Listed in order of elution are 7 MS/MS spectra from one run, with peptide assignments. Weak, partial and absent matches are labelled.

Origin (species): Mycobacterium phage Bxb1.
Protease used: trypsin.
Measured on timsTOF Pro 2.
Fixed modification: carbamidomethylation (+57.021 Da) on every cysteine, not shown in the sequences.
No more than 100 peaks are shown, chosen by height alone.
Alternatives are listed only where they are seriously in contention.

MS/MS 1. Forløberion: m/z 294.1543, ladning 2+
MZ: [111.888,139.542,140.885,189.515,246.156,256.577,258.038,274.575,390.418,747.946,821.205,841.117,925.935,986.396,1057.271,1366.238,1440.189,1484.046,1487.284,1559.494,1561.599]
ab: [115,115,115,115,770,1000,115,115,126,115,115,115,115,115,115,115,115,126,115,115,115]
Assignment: unassigned

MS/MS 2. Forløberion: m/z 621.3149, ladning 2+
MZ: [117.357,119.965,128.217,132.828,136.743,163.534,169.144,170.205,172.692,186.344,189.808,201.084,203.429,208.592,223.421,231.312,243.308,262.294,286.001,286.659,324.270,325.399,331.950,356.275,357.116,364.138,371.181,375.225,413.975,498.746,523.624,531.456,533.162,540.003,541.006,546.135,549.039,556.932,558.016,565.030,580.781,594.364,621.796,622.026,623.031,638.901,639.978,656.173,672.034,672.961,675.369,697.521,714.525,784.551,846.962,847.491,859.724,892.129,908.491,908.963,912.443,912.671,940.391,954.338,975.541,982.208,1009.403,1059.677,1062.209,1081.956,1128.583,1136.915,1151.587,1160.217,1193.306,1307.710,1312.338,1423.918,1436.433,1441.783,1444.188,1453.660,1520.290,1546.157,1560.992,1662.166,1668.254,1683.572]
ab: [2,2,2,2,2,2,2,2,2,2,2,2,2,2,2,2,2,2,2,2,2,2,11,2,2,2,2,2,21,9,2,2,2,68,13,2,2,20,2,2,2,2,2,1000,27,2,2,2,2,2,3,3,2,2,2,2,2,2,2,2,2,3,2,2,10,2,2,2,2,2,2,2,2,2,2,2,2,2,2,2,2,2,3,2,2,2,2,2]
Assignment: unidentified

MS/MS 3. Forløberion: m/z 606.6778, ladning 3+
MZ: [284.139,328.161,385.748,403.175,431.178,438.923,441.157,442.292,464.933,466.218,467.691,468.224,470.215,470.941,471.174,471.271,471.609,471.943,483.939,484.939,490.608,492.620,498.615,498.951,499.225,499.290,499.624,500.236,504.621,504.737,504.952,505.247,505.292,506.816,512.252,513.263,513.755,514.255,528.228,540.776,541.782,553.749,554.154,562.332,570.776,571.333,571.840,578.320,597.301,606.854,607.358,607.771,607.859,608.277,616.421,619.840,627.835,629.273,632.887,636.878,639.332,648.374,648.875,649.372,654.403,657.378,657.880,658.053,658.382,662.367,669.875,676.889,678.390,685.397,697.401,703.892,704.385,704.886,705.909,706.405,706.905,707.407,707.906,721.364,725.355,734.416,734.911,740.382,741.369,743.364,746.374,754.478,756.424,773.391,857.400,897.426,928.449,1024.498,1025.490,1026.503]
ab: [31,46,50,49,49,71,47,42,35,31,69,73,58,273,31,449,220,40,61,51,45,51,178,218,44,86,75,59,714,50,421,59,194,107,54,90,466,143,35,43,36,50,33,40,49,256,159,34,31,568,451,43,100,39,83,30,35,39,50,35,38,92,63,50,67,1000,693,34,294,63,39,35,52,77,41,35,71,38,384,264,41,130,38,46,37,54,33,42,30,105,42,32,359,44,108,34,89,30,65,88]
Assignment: no confident match

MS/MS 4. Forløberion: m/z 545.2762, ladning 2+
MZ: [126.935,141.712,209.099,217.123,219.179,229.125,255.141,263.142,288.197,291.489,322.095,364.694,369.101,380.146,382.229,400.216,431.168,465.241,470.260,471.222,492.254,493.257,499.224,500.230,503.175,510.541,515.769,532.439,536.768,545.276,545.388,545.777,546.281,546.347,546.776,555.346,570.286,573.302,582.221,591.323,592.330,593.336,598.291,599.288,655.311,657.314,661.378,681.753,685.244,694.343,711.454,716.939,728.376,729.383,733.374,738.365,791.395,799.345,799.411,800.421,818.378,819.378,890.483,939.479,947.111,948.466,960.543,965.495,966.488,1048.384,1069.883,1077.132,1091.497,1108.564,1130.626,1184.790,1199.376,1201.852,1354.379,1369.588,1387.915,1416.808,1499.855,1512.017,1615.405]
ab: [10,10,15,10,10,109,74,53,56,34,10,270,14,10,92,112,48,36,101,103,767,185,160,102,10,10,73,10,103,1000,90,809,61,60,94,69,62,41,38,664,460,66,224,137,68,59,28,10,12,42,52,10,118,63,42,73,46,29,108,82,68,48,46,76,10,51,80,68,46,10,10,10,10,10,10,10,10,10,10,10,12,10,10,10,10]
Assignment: unknown

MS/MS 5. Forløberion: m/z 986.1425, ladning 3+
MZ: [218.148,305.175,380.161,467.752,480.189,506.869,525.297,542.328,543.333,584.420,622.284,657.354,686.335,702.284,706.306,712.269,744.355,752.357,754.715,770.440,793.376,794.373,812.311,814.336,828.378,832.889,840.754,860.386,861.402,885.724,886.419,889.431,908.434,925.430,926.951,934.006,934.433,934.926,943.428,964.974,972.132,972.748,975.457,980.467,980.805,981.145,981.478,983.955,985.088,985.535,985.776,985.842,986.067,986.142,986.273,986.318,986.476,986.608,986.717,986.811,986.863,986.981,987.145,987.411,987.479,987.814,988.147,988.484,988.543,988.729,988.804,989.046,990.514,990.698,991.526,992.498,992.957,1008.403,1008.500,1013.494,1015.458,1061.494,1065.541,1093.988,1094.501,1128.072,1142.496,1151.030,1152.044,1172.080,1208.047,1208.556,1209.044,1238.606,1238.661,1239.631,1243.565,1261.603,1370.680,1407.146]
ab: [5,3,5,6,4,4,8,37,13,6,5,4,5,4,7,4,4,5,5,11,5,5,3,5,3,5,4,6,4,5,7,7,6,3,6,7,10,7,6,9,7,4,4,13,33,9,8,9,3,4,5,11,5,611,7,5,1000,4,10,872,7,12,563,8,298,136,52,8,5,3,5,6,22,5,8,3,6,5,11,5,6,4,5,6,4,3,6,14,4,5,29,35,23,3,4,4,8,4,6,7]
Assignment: GFSADHSQIAQTKDTMFTGYLDPVQAK
How sure: 0.99
Next best: none
Molecular formula: C130H198N34O43S | Monoisotopic mass: 2955.4073 Da | Precursor mass error: -0.5 ppm
Annotated peaks:
y2+: 218.148
y5+: 542.328
y6+: 657.354
y7+: 770.440
y9+: 990.514
y11+: 1238.661
y14++: 793.376
y20++: 1128.072
b7+: 702.284
b9+: 943.428
b12+: 1243.565
b12++: 622.284
b13++: 686.335
b15++: 794.373
b18++: 983.955
b20++: 1093.988
b22++: 1208.047
y5-NH3+: 525.297
b9-H2O+: 925.430
b18-NH3++: 975.457
precursor-NH3+++: 980.467
precursor+++: 986.142
TMF internal: 380.161
y5+ isotope: 543.333
precursor-NH3+++ isotope: 980.805
precursor-NH3+++ 2nd isotope: 981.145
precursor-NH3+++ 3rd isotope: 981.478
precursor+++ isotope: 986.476
precursor+++ 2nd isotope: 986.811
precursor+++ 3rd isotope: 987.145
y9+ isotope: 991.526
b22++ isotope: 1208.556

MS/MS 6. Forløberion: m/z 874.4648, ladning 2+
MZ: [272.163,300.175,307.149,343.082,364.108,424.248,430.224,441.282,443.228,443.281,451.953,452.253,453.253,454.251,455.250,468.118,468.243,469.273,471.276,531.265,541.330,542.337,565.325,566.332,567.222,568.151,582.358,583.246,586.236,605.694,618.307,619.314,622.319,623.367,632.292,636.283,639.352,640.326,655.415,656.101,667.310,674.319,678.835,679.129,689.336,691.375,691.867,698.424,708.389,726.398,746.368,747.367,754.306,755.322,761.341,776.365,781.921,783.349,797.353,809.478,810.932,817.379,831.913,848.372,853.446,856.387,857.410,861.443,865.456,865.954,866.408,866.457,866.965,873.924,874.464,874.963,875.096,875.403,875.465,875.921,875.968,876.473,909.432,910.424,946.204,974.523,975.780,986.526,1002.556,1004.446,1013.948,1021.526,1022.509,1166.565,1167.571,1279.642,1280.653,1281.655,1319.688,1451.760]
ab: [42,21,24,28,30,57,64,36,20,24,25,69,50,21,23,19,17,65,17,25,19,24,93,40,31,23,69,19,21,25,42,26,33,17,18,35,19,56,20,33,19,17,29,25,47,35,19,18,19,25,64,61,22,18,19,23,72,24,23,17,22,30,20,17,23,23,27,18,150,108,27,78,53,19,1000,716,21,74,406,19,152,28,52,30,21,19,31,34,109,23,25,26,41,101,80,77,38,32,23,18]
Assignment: unknown

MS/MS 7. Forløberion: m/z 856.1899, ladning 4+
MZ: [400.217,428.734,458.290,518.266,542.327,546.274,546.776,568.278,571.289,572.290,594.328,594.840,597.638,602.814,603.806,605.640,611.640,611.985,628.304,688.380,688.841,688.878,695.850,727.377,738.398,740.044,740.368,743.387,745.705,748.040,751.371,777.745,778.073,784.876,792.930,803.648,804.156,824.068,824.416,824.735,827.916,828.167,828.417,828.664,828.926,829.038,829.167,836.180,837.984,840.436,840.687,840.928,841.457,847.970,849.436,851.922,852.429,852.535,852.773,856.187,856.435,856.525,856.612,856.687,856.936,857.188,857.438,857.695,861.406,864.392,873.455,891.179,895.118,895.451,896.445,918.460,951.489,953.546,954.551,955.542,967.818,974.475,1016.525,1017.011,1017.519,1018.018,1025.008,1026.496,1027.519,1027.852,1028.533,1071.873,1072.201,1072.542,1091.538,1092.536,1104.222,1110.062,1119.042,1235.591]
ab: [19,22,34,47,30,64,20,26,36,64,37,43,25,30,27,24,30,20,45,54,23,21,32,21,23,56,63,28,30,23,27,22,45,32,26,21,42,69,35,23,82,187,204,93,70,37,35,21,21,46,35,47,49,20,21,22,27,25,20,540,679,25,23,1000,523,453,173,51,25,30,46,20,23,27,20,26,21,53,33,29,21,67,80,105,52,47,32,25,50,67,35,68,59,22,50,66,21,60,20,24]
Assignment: IPMGATGIVIPHWTGDVSAQWIGEGDM(+15.99)KPITK
How sure: 0.90
Next best: none
Molecular formula: C154H241N39O45S2 | Monoisotopic mass: 3420.7210 Da | Precursor mass error: +2.8 ppm
Annotated peaks:
y4+: 458.290
y10+: 1091.538
y10++: 546.274
y11++: 602.814
y12++: 695.850
y18++: 974.475
y19++: 1025.008
y20+++: 745.705
y29+++: 1027.519
y30++++: 803.648
y31++++: 827.916
b6+: 571.289
b7+: 628.304
b10+: 953.546
b12++: 594.328
b17++: 873.455
b20++: 1016.525
b31+++: 1092.536
y13-NH3++: 751.371
precursor-NH3++++: 851.922
precursor++++: 856.187
y10++ isotope: 546.776
y31++++ isotope: 828.167
y31++++ 2nd isotope: 828.417
y31++++ 3rd isotope: 828.664
precursor++++ isotope: 856.435
precursor++++ 2nd isotope: 856.687
precursor++++ 3rd isotope: 856.936
b10+ isotope: 954.551
y29+++ isotope: 1027.852